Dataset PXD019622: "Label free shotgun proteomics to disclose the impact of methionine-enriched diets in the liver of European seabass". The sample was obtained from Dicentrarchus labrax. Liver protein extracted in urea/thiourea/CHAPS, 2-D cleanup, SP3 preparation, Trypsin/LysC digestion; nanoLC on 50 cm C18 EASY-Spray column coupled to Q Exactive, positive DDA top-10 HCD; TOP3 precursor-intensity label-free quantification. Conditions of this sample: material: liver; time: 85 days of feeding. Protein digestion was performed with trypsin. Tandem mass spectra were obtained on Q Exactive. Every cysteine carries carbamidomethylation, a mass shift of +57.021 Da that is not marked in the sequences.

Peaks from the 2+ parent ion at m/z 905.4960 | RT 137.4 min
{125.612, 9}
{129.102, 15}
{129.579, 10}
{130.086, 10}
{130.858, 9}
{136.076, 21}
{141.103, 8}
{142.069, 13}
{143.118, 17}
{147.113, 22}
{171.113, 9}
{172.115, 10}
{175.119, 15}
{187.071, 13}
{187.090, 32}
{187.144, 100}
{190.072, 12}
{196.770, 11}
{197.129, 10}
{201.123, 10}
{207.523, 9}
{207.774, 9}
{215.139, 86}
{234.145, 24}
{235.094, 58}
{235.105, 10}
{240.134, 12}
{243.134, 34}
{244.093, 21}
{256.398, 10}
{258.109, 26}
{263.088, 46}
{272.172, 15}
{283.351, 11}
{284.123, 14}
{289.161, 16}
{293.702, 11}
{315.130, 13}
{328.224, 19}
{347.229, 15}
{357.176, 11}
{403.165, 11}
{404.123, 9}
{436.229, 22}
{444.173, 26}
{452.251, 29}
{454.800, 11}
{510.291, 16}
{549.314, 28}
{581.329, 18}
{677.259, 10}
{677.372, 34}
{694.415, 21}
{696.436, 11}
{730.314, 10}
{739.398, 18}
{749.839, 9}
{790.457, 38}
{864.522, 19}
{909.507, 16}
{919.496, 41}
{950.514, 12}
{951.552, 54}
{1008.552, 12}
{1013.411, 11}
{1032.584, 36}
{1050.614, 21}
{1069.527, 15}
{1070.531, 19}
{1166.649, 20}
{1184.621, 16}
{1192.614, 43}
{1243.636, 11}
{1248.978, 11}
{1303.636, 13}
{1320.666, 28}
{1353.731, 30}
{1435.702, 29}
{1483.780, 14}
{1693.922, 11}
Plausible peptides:
1) TILESTDVSGLLAYSLK, secure
Chemical formula: C81H136N18O28
Mass error: +0.2 ppm
Bonds covered: 11 of 16
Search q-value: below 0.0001
Protein match: 26S proteasome non-ATPase regulatory subunit 1 (psmd1, A0A8C4GRV3)
Neutral mass: 1808.977 Da
Residues whose order the peaks leave open: T1-I2, S5-D7, G10-L11, S15-L16
Ion assignments:
  187.144 a2
  215.139 b2
  951.552 y9
  677.372 y13^2+
  1353.731 y13
  147.113 y1
  136.076 Y immonium
  694.415 y6
  1050.614 y10
  328.224 b3
  864.522 y8
  581.329 y5
  510.291 y4
  129.102 y1-H2O
  347.229 y3
  130.086 y1-NH3
  197.129 b2-H2O
Further peaks fit a co-eluting peptide: MMLDQCLELQLFNR, charge 2, m/z 905.94; its peaks: y1 175.119, b2 263.088, y2 289.161, y3 436.229, y4 549.314, y6 790.457, y7 919.496, y8 1032.584, y9 1192.614, y10 1320.666, y11 1435.702